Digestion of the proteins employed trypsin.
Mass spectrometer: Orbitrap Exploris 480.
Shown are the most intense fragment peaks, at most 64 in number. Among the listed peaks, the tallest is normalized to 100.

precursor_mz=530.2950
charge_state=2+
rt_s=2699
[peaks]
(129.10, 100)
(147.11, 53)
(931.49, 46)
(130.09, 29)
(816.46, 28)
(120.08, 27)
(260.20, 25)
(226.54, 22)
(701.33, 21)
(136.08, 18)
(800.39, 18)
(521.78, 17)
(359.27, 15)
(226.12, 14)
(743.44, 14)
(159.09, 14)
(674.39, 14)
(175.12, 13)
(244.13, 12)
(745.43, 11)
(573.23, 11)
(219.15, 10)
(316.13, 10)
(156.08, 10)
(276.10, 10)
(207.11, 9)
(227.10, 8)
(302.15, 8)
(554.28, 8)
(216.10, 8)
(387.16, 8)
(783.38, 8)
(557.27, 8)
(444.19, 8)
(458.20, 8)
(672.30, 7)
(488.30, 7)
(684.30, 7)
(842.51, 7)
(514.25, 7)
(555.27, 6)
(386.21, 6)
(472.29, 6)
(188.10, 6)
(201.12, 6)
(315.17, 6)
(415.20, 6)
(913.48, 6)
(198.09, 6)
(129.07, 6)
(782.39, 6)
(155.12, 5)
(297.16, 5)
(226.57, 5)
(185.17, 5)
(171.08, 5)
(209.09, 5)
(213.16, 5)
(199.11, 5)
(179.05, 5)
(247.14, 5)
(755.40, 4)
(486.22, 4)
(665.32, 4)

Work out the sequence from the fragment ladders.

The precursor is at m/z 530.2950, its charge is 2+, and its neutral mass is 1058.575 Da.

y-ion series, C-terminus onward, starting at 19.018 (water plus a proton):
y1 147.11: +128.09 = K
y2 260.20: +113.09 = L/I
y3 359.27: +99.07 = V
y4 488.30: +129.03 = E
y5 674.39: +186.09 = W
y6 745.43: +71.04 = A
y7 816.46: +71.03 = A
y8 931.49: +115.03 = D
What is left from the last y ion to MH+: 128.09 = K

b series, read from the N-terminus, beginning at a proton (1.007):
b2 244.13: +243.12 = tentatively D + K, or R + S, order unknown
b3 315.17: +71.04 = A
b4 386.21: +71.04 = A
b6 701.33: +315.12 = tentatively E + W, order unknown
b7 800.39: +99.06 = V
b8 913.48: +113.09 = L/I
Remaining mass between the last b ion and MH+ - H2O: 128.09 = K

Match: KDAAWEVLK, calculated mass 1058.576 Da. The mass differences alone cannot distinguish L from I.

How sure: near certain
Explained peaks:
* 129.10 = y1-H2O+
* 130.09 = y1-NH3+
* 147.11 = y1+
* 159.09 = imm. W
* 185.17 = int VL-CO
* 213.16 = int VL
* 226.12 = b2-H2O+
* 227.10 = b2-NH3+
* 244.13 = b2+
* 260.20 = y2+
* 297.16 = b3-H2O+
* 315.17 = b3+
* 316.13 = int WE
* 359.27 = y3+
* 386.21 = b4+
* 387.16 = int AWE
* 415.20 = int WEV
* 444.19 = int DAAW
* 458.20 = int AAWE
* 488.30 = y4+
* 521.78 = precursor-NH3++
* 554.28 = b5-H2O+
* 674.39 = y5+
* 684.30 = b6-NH3+
* 701.33 = b6+
* 745.43 = y6+
* 800.39 = b7+
* 816.46 = y7+
* 913.48 = b8+
* 931.49 = y8+